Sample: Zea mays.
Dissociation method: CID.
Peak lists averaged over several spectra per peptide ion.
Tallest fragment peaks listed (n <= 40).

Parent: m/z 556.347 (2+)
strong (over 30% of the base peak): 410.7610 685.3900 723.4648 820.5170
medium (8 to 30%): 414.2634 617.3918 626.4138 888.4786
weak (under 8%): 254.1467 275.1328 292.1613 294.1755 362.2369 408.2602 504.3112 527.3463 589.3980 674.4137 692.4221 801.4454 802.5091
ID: YKPPVLPIGK - 99%
Molecular formula: C55H90N12O12
Matched intensity: 74%
Backbone bonds with an ion: 5 of 9
Residues whose order the peaks leave open: Y1-K2, P7-K10
Ions assigned: 275.13 (b2-NH3), 292.16 (b2), 294.18 (internal-PPV), 362.24 (y7^2), 410.76 (y8^2), 414.26 (y4), 504.31 (internal-PPVLP), 527.35 (y5), 617.39 (internal-PPVLPI), 626.41 (y6), 723.46 (y7), 820.52 (y8)